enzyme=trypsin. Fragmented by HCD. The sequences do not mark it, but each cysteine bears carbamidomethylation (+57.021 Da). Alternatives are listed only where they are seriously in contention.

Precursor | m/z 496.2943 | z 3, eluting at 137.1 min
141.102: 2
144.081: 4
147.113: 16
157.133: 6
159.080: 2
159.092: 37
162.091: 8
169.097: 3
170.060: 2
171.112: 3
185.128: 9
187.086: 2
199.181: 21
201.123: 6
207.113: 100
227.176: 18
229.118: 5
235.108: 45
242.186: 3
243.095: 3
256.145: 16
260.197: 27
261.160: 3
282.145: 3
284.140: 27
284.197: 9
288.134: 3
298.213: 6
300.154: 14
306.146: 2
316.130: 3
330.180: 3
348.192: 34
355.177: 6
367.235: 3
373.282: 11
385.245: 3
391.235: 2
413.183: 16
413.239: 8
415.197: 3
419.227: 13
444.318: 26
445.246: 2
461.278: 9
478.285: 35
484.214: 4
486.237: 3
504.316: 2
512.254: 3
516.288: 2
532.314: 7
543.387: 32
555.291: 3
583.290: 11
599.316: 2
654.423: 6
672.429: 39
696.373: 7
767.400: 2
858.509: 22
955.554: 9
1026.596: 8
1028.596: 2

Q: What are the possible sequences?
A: SFLIAPWEVAILK
Assignment confidence: 99%
Other contenders: -

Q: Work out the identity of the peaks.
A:
147.113,y1
260.197,y2
373.282,y3
444.318,y4
543.387,y5
672.429,y6
858.509,y7
955.554,y8
478.285,y8²⁺
1026.596,y9
235.108,b2
348.192,b3
461.278,b4
532.314,b5
242.186,y2-H2O
654.423,y6-H2O
330.180,b3-H2O
207.113,a2
504.316,a5
141.102,int. AP-CO
157.133,int. IA-CO
169.097,int. AP
171.112,int. VA
185.128,int. IA
199.181,int. LI-CO
201.123,int. EV-CO
227.176,int. LI
229.118,int. EV
256.145,int. PW-CO
261.160,int. FL
282.145,int. EVA-H2O
284.140,int. PW
284.197,int. VAI
288.134,int. WE-CO
298.213,int. LIA
300.154,int. EVA
316.130,int. WE
355.177,int. APW
413.183,int. PWE
413.239,int. EVAI
415.197,int. WEV
486.237,int. WEVA
512.254,int. PWEV
583.290,int. PWEVA
696.373,int. PWEVAI
159.092,Imm-W

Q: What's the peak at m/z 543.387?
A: Assignment for m/z 543.387: y5, i.e. the last 5 residues (VAILK), charge 1+.

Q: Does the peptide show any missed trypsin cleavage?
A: Zero missed sites.

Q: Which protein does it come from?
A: Ribosome-recycling factor (frr, P61302, Bdellovibrio bacteriovorus), residues 65 to 77.

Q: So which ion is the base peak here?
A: m/z 207.113 is identified as a2, representing the first 2 residues (SF), charge 1+, minus CO.